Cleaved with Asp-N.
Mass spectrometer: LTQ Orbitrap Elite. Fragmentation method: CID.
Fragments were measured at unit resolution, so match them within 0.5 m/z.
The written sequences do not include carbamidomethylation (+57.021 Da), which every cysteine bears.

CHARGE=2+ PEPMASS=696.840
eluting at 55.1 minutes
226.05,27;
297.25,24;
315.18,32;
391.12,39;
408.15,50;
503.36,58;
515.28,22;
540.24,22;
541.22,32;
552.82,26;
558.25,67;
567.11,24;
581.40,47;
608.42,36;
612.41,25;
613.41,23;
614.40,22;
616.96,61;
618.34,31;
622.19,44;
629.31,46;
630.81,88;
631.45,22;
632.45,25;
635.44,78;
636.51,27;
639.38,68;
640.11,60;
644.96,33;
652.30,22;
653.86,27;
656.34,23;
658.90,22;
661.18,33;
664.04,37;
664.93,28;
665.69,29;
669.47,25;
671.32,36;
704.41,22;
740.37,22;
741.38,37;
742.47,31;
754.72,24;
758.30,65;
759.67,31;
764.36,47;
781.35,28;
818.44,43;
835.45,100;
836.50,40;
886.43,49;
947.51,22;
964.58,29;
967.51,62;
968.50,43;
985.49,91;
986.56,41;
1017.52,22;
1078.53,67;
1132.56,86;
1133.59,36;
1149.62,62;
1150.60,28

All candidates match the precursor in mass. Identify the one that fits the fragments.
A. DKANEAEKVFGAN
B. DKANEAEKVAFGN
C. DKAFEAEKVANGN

A, which is DKANEAEKVFGAN. Matches among the b and y ions: 18 for A, 16 for B and 6 for C.

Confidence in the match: confident
Interpreted peaks:
* 226.05 = b2-H2O+
* 297.25 = b3-H2O+
* 315.18 = b3+
* 408.15 = y4+
* 540.24 = b5-H2O+
* 541.22 = b5-NH3+
* 558.25 = b5+
* 629.31 = b6+
* 635.44 = y6+
* 636.51 = y6+ M+1
* 639.38 = y12++
* 740.37 = b7-H2O+
* 758.30 = b7+
* 764.36 = y7+
* 835.45 = y8+
* 836.50 = y8+ M+1
* 886.43 = b8+
* 947.51 = y9-NH3+
* 964.58 = y9+
* 967.51 = b9-H2O+
* 968.50 = b9-H2O+ M+1
* 985.49 = b9+
* 986.56 = b9+ M+1
* 1078.53 = y10+
* 1132.56 = b10+
* 1133.59 = b10+ M+1
* 1149.62 = y11+
* 1150.60 = y11+ M+1